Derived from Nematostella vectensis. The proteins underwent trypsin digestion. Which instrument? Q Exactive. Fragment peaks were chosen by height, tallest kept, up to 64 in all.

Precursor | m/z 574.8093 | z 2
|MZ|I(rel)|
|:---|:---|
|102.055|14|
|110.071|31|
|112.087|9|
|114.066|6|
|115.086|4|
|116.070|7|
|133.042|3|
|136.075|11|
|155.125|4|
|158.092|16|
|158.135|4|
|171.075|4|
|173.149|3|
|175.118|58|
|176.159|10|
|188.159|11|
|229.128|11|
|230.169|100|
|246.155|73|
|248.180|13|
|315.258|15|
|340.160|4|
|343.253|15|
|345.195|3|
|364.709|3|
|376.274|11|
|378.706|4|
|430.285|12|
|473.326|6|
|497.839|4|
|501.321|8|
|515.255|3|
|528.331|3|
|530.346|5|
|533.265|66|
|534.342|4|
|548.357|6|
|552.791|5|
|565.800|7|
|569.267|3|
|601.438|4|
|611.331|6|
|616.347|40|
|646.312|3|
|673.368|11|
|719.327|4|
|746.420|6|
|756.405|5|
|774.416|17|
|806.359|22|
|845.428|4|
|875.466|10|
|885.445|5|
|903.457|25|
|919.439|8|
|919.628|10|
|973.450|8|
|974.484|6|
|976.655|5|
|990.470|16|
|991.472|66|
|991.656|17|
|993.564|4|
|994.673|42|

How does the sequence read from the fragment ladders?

The 2+ precursor at m/z 574.8093 corresponds to a neutral mass of 1147.604 Da.

y series, read from the C-terminus, beginning at water plus a proton (19.018):
y1 175.118: +156.100 = R
y2 246.155: +71.037 = A
y 533.265: +287.110 = maybe T + W; order not shown
y 719.327: +186.062 = maybe W, or A + D, or E + G; order not shown
y 806.359: +87.032 = S
Last y ion to MH+: 342.25 = L/I with the terminal +229.16

The b series goes from the N-terminus, and its starting value is a proton (1.007):
b1 343.253: +342.246 = L/I with the terminal +229.16
b2 430.285: +87.032 = S
b3 501.321: +71.036 = A
b4 616.347: +115.026 = D
b5 673.368: +57.021 = G
b6 774.416: +101.048 = T
b7 903.457: +129.041 = E
From: last b ion; to: whole peptide (MH+ - H2O); difference: 227.14 = maybe A + R, or L/I + N, or Q + V; order not shown

Peptide: [TMT6plex]-LSADGTEAR | calculated mass: 1147.604 Da. The masses do not tell L from I, so that choice is not read from the ladders.

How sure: confident, 99%
Matched peaks: 175.118 -> y1, 246.155 -> y2, 533.265 -> y5, 719.327 -> y7, 806.359 -> y8, 343.253 -> b1, 430.285 -> b2, 501.321 -> b3, 616.347 -> b4, 673.368 -> b5, 774.416 -> b6, 903.457 -> b7, 158.092 -> y1-NH3, 229.128 -> y2-NH3, 515.255 -> y5-H2O, 756.405 -> b6-H2O, 885.445 -> b7-H2O, 315.258 -> a1, 473.326 -> a3, 746.420 -> a6, 875.466 -> a7, 565.800 -> prec-H2O²⁺, 102.055 -> imm. E, 112.087 -> imm. R-NH3, 230.169 -> tag ion